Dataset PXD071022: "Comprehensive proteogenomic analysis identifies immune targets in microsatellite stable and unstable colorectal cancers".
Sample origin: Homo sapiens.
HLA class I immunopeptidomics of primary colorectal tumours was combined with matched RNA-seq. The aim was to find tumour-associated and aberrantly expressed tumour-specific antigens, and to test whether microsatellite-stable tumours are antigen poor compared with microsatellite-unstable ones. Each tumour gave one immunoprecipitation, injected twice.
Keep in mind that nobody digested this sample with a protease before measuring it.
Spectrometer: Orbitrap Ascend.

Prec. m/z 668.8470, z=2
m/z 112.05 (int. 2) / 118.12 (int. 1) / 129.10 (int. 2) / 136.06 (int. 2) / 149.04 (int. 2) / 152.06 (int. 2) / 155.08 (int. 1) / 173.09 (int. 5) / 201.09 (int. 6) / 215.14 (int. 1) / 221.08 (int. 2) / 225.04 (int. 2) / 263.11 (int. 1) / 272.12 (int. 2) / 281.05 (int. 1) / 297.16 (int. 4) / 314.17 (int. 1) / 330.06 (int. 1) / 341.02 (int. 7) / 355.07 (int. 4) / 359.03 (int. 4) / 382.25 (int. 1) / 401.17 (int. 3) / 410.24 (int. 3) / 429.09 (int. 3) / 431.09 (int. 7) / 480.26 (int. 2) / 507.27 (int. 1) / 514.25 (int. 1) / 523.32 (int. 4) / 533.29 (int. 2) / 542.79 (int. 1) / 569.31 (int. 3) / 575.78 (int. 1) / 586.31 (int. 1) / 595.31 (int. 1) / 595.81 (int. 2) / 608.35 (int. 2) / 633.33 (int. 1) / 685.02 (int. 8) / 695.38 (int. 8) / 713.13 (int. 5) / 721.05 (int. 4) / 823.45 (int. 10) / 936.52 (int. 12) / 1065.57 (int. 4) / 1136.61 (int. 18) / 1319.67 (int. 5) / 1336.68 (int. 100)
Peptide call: AEAELQSKRASF
Confidence: 99%
Precursor mass error: +0.9 ppm | Explained intensity: 67% | Bonds covered: 11 of 11 | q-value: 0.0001 | Source protein: Plectin (PLEC, Q15149) | Residues: 1711-1722 | Taxon: Homo sapiens | Observed mass: 1335.679 Da
Peak labels: precursor = 1336.68, y10 = 1136.61, y8 = 936.52, y7 = 823.45, y6 = 695.38, b2 = 201.09, a2 = 173.09, y9 = 1065.57, b4 = 401.17, b3 = 272.12, y4 = 480.26, y5 = 608.35, y9^2 = 533.29, y11^2 = 633.33, b10^2 = 542.79, b5 = 514.25, b11^2 = 586.31, int AEL = 314.17, b9^2 = 507.27